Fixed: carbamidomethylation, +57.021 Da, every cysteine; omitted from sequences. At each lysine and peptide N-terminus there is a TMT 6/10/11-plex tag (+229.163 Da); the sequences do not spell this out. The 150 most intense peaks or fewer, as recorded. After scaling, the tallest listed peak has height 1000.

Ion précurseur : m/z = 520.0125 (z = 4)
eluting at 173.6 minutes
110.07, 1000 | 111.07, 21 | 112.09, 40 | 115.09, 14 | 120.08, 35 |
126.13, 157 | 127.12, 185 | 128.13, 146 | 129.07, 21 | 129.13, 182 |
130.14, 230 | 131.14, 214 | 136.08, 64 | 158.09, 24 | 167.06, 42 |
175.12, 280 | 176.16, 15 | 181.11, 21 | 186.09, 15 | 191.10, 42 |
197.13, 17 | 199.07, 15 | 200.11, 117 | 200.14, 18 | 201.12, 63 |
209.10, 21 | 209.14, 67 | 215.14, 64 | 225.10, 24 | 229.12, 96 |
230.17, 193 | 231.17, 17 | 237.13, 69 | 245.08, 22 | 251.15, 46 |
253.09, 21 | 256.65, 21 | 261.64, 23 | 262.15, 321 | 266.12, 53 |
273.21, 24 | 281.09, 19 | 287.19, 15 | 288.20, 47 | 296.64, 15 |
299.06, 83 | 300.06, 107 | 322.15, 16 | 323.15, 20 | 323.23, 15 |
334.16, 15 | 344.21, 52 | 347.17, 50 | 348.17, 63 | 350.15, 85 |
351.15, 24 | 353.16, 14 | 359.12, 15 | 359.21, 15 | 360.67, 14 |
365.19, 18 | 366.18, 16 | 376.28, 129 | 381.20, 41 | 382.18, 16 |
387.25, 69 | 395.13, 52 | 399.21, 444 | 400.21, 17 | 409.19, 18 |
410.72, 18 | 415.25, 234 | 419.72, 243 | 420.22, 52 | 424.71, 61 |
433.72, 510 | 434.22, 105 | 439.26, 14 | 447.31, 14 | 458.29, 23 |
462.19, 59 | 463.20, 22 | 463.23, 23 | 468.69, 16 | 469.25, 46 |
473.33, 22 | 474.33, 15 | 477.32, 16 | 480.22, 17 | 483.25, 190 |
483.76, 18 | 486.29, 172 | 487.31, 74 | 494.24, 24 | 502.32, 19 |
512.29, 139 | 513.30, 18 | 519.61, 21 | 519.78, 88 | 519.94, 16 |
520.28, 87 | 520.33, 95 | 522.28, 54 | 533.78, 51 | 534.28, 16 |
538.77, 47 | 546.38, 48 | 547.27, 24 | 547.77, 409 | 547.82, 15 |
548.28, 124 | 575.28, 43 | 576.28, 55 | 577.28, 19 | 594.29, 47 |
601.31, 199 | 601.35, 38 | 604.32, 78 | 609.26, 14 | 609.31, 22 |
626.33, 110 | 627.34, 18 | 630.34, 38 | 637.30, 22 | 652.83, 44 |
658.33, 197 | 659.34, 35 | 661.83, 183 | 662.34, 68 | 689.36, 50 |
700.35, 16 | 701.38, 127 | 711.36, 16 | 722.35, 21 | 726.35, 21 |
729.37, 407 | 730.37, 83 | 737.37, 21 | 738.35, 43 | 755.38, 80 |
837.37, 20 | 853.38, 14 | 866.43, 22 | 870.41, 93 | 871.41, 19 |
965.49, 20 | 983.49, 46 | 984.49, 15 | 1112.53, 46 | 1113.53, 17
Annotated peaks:
175.12 → y1 +R
262.15 → y2 +S
399.21 → y3 +H
200.11 → y3++
512.29 → y4 +L
256.65 → y4++
626.33 → y5 +N
755.38 → y6 +E
870.41 → y7 +D
983.49 → y8 +I
1112.53 → y9 +E
287.19 → b1 +G
344.21 → b2 +G
415.25 → b3 +A
486.29 → b4 +A
601.31 → b5 +D
658.33 → b6 +G
729.37 → b7 +A
866.43 → b8 +H
433.72 → b8++
965.49 → b9 +V
483.25 → b9++
547.77 → b10++ +E
604.32 → b11++ +I
661.83 → b12++ +D
726.35 → b13++ +E
158.09 → y1-NH3
381.20 → y3-H2O
382.18 → y3-NH3
191.10 → y3-H2O++
609.31 → y5-NH3
737.37 → y6-H2O
738.35 → y6-NH3
853.38 → y7-NH3
711.36 → b7-H2O
424.71 → b8-H2O++
538.77 → b10-H2O++
652.83 → b12-H2O++
387.25 → a3
458.29 → a4
630.34 → a6
701.38 → a7
129.07 → int GA
181.11 → int AH-CO
201.12 → int VE-CO
209.10 → int AH
209.14 → int HV-CO
225.10 → int HS
229.12 → int VE
237.13 → int HV
245.08 → int DE
251.15 → int LH
266.12 → int GAH
348.17 → int HVE-H2O
359.12 → int DEN
365.19 → int NLH
366.18 → int HVE
494.24 → int ENLH
110.07 → H immonium
112.09 → R-NH3 immonium
230.17 → intact tag
126.13 → reporter ion
127.12 → reporter ion
128.13 → reporter ion
129.13 → reporter ion
130.14 → reporter ion
131.14 → reporter ion
111.07 → H immonium M+1
231.17 → intact tag M+1
400.21 → y3 M+1
434.22 → b8++ M+1
483.76 → b9++ M+1
513.30 → y4 M+1
548.28 → b10++ M+1
627.34 → y5 M+1
659.34 → b6 M+1
662.34 → b12++ M+1
730.37 → b7 M+1
871.41 → y7 M+1
984.49 → y8 M+1
1113.53 → y9 M+1
Suggested sequence: GGAADGAHVEIDENLHSR (confidence 0.99)
PTMs: only the fixed ones; Elemental formula: C83[13C]4H138N27[15N]O31; Monoisotopic mass: 2076.0187 Da; Share of listed intensity explained: 77%; Cleavages seen: 17 of 17; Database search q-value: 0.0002; Neutral mass: 2076.021 Da; Order not fixed by the main ion series: none

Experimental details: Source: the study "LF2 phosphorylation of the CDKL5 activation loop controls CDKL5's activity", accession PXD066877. The sample was taken from Chlamydomonas reinhardtii. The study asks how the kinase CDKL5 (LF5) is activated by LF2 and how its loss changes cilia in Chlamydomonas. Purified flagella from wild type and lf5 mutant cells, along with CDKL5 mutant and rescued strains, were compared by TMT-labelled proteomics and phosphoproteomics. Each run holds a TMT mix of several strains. Experimental condition: method: TMT 6-plex, Q Exactive Plus. Digest: trypsin. The experiment used HCD for fragmentation.